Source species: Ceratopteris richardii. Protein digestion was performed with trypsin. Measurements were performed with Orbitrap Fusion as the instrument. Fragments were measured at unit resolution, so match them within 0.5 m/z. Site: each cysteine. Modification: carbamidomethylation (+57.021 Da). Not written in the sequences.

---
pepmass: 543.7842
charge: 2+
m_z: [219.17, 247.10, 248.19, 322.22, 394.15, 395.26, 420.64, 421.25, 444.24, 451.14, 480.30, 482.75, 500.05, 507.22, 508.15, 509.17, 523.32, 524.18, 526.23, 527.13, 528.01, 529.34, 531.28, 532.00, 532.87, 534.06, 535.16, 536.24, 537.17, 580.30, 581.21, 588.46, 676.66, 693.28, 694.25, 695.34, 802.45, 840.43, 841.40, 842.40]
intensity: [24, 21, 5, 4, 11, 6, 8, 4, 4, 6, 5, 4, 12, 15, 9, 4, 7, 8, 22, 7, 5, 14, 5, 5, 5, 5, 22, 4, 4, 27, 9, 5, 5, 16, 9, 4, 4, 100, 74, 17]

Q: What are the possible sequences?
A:
#1 FVFLEEFR (firm)

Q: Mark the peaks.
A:
* 219.17 = a2+
* 247.10 = b2+
* 322.22 = y2+
* 394.15 = b3+
* 420.64 = y6++
* 451.14 = y3+
* 507.22 = b4+
* 580.30 = y4+
* 581.21 = y4+ iso1
* 693.28 = y5+
* 694.25 = y5+ iso1
* 840.43 = y6+

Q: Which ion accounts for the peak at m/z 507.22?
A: m/z 507.22 is labelled b4+, which refers to the first 4 residues (FVFL), charge 1+.